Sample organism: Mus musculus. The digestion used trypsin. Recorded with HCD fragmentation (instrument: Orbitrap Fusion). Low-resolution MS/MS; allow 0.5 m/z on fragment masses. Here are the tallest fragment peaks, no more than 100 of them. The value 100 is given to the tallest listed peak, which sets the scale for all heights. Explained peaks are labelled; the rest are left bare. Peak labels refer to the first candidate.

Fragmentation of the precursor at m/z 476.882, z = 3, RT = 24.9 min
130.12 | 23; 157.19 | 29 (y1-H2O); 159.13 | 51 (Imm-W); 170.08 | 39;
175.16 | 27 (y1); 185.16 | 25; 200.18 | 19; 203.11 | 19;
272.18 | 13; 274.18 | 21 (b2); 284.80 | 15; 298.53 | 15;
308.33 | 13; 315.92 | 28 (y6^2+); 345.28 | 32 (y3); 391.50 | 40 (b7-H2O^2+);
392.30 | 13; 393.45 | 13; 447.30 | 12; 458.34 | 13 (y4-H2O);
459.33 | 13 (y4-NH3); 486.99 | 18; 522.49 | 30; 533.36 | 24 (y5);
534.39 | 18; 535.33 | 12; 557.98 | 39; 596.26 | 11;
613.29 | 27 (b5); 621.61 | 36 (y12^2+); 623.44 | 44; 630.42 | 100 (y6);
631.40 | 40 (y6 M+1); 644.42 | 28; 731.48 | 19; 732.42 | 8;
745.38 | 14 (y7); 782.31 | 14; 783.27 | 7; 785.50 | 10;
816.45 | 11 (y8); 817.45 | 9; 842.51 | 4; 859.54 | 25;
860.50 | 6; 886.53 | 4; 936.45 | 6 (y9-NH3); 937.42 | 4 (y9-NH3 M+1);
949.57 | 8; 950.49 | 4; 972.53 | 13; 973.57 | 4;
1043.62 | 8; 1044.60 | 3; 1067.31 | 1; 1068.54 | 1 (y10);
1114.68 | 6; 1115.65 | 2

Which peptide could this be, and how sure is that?
WSSDHADPGMLGR (prob. 0.99)

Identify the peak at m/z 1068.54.
The m/z 1068.54 peak is y10, meaning the last 10 residues (DHADPGMLGR), charge 1+.